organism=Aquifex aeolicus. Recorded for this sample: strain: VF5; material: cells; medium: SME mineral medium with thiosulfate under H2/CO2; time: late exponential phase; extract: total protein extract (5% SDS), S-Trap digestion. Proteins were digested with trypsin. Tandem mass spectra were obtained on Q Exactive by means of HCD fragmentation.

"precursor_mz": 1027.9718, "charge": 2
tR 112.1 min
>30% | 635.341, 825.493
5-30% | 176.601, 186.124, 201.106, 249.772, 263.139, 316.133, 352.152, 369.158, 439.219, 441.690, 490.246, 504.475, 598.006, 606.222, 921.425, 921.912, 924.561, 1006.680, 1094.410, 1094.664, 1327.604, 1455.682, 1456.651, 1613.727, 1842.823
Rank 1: NVPMSAGAGDDEYIPVYEK, highly likely, 90%
PTMs: none; Chemical formula: C90H135N21O32S; Calculated monoisotopic mass: 2053.9303 Da; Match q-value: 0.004; Observed mass: 2053.929 Da; Order not shown by the fragments: N1-V2, P3-M4, S5-A6, G7-A8, G9-I14, P15-V16, Y17-K19
Assigned peaks:
ion	m/z
y5	635.341
y11	1327.604
int VY	263.139
y17++	921.425
y3	439.219
y13	1455.682
a2	186.124
int PMS	316.133
y15	1613.727